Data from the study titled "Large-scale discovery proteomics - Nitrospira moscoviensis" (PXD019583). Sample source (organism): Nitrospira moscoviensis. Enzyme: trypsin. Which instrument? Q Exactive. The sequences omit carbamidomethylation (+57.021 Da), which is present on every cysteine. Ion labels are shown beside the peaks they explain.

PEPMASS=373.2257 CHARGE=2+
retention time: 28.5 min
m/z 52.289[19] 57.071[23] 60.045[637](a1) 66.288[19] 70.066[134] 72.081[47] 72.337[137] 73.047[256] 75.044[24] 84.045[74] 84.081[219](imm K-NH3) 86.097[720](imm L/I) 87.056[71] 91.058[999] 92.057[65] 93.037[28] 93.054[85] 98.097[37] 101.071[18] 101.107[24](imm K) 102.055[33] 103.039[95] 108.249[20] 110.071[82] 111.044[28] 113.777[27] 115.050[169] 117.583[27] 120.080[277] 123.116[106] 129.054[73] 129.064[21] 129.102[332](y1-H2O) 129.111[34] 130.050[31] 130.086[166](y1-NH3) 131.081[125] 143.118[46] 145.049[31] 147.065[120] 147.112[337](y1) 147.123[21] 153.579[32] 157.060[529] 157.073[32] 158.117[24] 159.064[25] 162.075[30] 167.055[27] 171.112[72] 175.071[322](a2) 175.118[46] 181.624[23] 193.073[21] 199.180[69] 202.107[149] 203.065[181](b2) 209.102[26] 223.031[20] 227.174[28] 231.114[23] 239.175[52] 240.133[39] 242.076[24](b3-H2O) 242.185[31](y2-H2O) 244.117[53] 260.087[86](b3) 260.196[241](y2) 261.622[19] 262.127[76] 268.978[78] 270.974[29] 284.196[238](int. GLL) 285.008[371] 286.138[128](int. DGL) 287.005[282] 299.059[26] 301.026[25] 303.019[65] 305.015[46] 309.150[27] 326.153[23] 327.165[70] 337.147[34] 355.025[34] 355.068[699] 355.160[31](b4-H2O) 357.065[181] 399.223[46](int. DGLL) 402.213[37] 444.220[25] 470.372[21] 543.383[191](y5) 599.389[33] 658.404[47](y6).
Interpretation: SDGLLLK
Certainty: very high, 98%
Mods: none; Molecular formula: C33H60N8O11; Precursor mass error: -1.8 ppm; Cleavages seen: 5 of 6; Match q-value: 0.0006; Protein: Uncharacterized protein (NITMOv2_1154, A0A0K2G9G9); Position in protein: 97-103; Measured neutral mass: 744.437 Da